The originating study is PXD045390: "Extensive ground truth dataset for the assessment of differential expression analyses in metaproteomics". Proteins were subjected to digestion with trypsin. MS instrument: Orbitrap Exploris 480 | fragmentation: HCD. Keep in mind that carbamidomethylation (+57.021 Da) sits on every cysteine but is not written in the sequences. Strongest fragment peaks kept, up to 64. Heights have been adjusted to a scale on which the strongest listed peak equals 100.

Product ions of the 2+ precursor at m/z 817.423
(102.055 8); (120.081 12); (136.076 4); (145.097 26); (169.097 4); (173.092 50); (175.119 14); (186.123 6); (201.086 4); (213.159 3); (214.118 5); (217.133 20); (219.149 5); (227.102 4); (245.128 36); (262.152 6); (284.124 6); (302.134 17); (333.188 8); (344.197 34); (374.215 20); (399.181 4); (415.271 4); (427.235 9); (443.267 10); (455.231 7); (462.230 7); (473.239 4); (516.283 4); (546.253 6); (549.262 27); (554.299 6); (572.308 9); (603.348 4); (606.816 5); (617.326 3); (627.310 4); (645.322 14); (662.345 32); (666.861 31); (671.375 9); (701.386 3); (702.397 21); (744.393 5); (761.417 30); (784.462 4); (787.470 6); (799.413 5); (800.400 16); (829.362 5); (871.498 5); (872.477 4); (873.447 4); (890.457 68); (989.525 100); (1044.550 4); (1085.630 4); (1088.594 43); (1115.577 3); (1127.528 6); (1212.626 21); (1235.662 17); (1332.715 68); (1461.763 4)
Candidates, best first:
  TAEPFVVEVLSEASR (confidence 0.99)
Modifications: none
Share of listed intensity explained: 79%
Backbone bonds with an ion: 13 of 14
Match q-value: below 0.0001
Ions assigned: imm E = 102.06; imm F = 120.08; a2 = 145.10; b2 = 173.09; y1 = 175.12; AE internal = 201.09; VL internal = 213.16; PF-CO internal = 217.13; EP internal = 227.10; PF internal = 245.13; y2 = 262.15; b3-H2O = 284.12; b3 = 302.13; y3 = 333.19; PFV internal = 344.20; PFVV internal = 443.27; y4 = 462.23; EPFV internal = 473.24; b5 = 546.25; y5 = 549.26; PFVVE internal = 572.31; a6 = 617.33; b6-H2O = 627.31; b6 = 645.32; y6 = 662.35; y12^2 = 666.86; PFVVEV internal = 671.38; b7 = 744.39; y7 = 761.42; y8 = 890.46; y9 = 989.53; y10 = 1088.59; y11 = 1235.66; y12 = 1332.72; y13 = 1461.76